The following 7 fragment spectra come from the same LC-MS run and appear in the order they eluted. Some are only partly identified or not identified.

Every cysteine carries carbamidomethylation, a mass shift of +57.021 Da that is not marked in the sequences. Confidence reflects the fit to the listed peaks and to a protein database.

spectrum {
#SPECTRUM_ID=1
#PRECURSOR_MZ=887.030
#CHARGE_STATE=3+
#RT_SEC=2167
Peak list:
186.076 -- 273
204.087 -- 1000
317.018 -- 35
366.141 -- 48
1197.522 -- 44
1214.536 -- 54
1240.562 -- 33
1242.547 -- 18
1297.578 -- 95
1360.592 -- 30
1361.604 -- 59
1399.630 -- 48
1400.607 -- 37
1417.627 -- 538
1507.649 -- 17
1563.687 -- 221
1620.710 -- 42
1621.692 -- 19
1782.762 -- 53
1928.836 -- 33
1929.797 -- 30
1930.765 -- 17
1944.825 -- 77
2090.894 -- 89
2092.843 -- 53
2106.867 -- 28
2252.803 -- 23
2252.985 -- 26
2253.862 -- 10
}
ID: none found

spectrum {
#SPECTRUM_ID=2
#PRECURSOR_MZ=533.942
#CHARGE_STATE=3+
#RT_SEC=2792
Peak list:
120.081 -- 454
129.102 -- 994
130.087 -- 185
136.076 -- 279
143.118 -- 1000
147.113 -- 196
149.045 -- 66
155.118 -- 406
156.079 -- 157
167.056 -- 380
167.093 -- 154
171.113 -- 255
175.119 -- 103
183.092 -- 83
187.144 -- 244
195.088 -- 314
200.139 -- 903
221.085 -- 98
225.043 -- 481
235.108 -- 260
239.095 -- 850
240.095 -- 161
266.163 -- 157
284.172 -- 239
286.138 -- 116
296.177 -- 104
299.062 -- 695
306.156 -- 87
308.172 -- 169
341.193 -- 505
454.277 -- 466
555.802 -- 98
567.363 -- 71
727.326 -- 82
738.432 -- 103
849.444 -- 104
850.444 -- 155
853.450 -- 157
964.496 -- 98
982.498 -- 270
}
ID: unidentified

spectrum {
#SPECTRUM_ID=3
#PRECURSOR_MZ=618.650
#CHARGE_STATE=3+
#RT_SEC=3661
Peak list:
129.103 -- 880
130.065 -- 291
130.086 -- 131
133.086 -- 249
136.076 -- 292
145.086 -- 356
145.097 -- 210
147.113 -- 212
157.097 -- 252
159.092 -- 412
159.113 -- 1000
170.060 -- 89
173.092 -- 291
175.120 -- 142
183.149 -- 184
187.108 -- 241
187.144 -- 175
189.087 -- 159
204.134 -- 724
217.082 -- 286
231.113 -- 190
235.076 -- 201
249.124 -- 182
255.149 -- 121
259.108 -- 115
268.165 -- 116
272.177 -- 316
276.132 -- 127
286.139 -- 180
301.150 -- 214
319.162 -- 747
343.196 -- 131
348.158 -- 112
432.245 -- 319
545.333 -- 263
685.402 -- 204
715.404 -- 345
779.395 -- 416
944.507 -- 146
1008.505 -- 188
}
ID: ATIGVEFQTQSM[Oxidation]LIDGK - very strong, 99%
Monoisotopic mass: 1852.9241 Da | Bond coverage: 9 of 16
Assignments: 129.103: y1-H2O, 130.086: y1-NH3, 145.097: a2, 147.113: y1, 173.092: b2, 187.108: y2-NH3, 204.134: y2, 268.165: b3-H2O, 286.139: int GVE, 301.150: y3-H2O, 319.162: y3, 343.196: b4, 348.158: int SM[Oxidation]L, 432.245: y4, 545.333: y5, 715.404: y7-CH4SO, 779.395: y7, 944.507: y9-CH4SO, 1008.505: y9

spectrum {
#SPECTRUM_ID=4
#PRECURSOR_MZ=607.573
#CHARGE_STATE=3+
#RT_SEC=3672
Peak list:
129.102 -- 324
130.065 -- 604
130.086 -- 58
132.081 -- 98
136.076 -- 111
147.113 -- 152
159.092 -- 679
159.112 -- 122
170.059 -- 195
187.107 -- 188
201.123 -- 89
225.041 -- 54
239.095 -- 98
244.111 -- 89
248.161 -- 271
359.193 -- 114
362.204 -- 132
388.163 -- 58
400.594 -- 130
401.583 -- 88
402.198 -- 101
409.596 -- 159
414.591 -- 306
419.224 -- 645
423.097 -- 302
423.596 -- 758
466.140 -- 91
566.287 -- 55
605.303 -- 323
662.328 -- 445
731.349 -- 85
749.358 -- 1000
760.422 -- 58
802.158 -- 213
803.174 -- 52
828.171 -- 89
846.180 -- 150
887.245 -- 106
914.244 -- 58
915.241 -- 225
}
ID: unidentified

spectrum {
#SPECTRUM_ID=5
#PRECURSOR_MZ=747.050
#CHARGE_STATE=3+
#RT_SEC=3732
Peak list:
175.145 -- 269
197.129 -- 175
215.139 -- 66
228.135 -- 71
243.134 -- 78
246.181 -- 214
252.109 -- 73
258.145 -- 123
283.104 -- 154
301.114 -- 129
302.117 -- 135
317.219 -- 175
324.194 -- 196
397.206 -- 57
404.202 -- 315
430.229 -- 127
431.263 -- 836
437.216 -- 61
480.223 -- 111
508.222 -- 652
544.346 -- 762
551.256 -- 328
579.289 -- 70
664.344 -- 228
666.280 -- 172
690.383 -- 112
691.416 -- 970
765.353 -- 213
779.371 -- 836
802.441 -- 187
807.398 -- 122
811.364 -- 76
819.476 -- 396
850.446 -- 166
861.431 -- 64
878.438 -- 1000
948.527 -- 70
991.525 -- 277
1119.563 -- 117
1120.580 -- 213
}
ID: no reliable match

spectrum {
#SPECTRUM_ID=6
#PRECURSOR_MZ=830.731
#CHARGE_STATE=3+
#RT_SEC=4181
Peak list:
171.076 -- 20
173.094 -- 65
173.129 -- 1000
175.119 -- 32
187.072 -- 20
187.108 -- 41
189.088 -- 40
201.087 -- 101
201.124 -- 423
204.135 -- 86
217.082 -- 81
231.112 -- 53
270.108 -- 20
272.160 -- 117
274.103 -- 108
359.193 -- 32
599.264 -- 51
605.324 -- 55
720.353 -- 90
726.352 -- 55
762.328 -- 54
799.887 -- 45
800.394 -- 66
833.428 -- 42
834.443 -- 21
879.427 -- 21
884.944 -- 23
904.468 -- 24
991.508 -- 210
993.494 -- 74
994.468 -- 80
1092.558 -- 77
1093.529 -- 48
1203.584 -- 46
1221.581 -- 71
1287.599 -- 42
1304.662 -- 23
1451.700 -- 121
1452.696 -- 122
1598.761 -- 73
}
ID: not identified

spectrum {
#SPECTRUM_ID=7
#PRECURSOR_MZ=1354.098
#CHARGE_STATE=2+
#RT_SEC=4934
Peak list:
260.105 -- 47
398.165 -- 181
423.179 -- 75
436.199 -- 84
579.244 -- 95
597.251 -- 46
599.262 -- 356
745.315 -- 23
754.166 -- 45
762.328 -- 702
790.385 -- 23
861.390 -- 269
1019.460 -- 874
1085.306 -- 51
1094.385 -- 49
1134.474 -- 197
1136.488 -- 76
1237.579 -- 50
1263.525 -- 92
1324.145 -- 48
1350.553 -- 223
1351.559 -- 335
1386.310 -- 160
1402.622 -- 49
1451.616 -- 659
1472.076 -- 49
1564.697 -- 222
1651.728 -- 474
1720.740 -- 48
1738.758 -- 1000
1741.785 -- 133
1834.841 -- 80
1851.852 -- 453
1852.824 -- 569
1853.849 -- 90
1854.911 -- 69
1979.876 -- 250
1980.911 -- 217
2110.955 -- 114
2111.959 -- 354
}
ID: not identified

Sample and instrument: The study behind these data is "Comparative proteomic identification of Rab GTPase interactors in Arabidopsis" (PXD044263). Species sampled: Arabidopsis thaliana. Peptides were generated by digestion with trypsin. MS/MS acquired on Q Exactive.